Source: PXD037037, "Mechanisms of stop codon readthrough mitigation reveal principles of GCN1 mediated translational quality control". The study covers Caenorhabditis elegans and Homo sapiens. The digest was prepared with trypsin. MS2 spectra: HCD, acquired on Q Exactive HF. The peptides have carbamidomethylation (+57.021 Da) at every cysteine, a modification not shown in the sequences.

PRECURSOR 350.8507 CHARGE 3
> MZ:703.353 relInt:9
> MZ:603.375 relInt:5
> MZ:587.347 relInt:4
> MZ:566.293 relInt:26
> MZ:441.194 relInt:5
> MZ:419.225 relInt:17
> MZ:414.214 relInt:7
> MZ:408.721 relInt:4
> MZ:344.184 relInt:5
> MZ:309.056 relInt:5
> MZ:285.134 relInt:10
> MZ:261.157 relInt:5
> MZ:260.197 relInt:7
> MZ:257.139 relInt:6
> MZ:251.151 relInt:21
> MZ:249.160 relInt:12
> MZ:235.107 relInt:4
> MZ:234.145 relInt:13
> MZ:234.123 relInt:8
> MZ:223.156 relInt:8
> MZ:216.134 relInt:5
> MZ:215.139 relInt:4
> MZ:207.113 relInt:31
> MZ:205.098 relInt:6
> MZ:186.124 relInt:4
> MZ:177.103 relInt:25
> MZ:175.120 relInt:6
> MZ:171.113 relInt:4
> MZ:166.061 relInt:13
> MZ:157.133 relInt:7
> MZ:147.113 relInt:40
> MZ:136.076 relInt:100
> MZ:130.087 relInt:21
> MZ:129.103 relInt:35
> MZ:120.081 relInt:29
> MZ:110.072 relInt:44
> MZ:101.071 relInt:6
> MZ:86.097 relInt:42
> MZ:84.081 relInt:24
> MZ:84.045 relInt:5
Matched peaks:
y1: 147.113
y2: 234.145
y4: 419.225
y5: 566.293
y6: 703.353
y7(2+): 408.721
b2: 235.107
y1-H2O: 129.103
y1-NH3: 130.087
y2-H2O: 216.134
b4-H2O(2+): 234.123
a2: 207.113
int FG-CO: 177.103
int FG: 205.098
int LH-CO: 223.156
int LH: 251.151
int HF-CO: 257.139
int HF: 285.134
int YLH: 414.214
Q-NH3 immonium: 84.045
K-NH3 immonium: 84.081
L/I immonium: 86.097
Q immonium: 101.071
H immonium: 110.072
F immonium: 120.081
Y immonium: 136.076
ID: AYLHFGQSK
Confidence in the match: confident, 99%
Formula: C49H71N13O13
Precursor mass error: +0.8 ppm
Bonds covered: 6 of 8
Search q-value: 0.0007
Protein's organism: Caenorhabditis elegans
Measured neutral mass: 1049.530 Da